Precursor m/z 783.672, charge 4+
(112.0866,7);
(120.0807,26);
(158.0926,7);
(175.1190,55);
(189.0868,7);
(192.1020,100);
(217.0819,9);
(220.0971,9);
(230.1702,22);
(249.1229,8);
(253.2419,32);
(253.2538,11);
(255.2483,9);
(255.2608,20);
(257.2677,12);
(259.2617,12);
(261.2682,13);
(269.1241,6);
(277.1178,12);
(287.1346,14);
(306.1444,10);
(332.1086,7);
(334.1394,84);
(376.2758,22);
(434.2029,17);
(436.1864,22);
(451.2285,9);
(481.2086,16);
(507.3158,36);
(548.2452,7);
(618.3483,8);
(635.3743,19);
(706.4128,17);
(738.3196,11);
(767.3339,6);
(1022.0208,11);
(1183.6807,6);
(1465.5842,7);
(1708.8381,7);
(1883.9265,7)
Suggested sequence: TDDEVVAREEEAIK[TMT6plex]LDGLNVAQMK[TMT6plex] [probable, 90%]
Mods: a TMT 6/10/11-plex tag on K14 and a TMT 6/10/11-plex tag on K24
Chemical formula: C128[13C]8H229N33[15N]2O46S
Calculated mass: 3130.6586 Da
Explained intensity: 23%
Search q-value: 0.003
Measured neutral mass: 3130.659 Da
Order not shown by the fragments: T1-D2, E4-D16, G17-V20
Fragment ions: 112.0866 = Imm-R-NH3 | 189.0868 = a2 | 217.0819 = b2 | 230.1702 = intact tag | 332.1086 = b3 | 376.2758 = y1 | 507.3158 = y2 | 618.3483 = y3-NH3 | 635.3743 = y3 | 706.4128 = y4 | 1022.0208 = b16^2

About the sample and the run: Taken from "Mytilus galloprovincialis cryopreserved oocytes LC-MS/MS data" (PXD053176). Species of origin: Mytilus galloprovincialis. Sample details: material: oocytes; multiplexed conditions: seawater control, DMSO 1.5 M, ethylene glycol 1.5 M, each cryoprotectant with flash freezing or monitored slow freezing; fraction: 3. Digested with trypsin. Which instrument? LTQ Orbitrap Elite.